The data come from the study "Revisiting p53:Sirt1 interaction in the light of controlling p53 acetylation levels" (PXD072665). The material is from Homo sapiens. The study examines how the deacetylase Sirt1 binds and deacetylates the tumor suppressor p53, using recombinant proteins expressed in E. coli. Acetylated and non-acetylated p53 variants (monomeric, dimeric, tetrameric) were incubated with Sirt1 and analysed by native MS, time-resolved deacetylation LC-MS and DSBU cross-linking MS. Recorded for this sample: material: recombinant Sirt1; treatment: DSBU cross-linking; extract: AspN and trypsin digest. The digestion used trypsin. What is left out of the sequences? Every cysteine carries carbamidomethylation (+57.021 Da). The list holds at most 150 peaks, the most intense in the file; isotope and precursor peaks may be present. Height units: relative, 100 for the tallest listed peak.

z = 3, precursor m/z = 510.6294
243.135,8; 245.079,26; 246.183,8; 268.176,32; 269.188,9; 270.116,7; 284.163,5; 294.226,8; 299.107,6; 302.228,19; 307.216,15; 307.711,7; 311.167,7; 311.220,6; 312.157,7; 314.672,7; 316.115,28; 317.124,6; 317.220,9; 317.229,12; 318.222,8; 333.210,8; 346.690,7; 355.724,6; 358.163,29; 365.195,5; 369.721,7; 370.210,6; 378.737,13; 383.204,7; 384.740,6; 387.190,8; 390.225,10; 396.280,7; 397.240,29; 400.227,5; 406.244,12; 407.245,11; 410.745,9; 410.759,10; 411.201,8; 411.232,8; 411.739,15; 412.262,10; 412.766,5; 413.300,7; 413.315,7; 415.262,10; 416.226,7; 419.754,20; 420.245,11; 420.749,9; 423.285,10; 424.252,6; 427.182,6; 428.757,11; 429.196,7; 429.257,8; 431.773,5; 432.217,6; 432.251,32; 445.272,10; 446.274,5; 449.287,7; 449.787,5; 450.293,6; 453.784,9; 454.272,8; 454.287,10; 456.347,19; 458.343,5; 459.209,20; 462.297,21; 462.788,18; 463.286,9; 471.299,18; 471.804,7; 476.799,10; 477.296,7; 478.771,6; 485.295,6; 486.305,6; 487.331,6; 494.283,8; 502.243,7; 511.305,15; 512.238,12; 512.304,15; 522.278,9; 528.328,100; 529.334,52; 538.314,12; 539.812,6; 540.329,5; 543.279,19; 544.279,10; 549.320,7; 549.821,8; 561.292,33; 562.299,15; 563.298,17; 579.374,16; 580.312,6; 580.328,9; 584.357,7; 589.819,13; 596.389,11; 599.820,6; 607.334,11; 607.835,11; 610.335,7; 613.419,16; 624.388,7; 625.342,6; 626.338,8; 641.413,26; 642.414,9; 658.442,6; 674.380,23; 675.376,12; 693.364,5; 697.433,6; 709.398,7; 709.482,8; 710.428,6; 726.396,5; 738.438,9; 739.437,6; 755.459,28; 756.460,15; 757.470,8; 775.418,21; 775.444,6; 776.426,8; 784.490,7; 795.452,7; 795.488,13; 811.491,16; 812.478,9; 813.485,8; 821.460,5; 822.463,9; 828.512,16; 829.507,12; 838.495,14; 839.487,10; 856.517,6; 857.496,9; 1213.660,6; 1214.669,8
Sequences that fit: {"KRKDINTIEDAVK": "99%"}
Modified residues: none
Molecular formula: C65H116N20O22
Monoisotopic mass: 1528.8573 Da
Intensity explained: 41%
Bond coverage: 9 of 12
Protein's organism: Homo sapiens
Observed mass: 1528.866 Da
Residues whose order the peaks leave open: K1-K3, V12-K13
Identified fragments:
m/z 246.183: y2+
m/z 268.176: b2-NH3+
m/z 316.115: internal-EDA
m/z 317.220: y3+
m/z 358.163: internal-IED
m/z 369.721: b6-NH3++
m/z 413.300: b3+
m/z 419.754: b7-H2O++
m/z 420.245: b7-NH3++
m/z 420.749: b7-NH3++ 13C
m/z 428.757: b7++
m/z 429.257: b7++ 13C
m/z 432.251: y4+
m/z 459.209: internal-TIED
m/z 485.295: b8++
m/z 528.328: b4+
m/z 529.334: b4+ 13C
m/z 543.279: y5-H2O+
m/z 544.279: y5-H2O+ 13C
m/z 549.821: b9++
m/z 561.292: y5+
m/z 562.299: y5+ 13C
m/z 607.334: b10++
m/z 607.835: b10++ 13C
m/z 613.419: a5+
m/z 624.388: b5-NH3+
m/z 641.413: b5+
m/z 642.414: b5+ 13C
m/z 674.380: y6+
m/z 738.438: b6-NH3+
m/z 739.437: b6-NH3+ 13C
m/z 755.459: b6+
m/z 756.460: b6+ 13C
m/z 775.418: y7+
m/z 776.426: y7+ 13C
m/z 838.495: b7-H2O+
m/z 839.487: b7-NH3+
m/z 1213.660: b10+
m/z 1214.669: b10+ 13C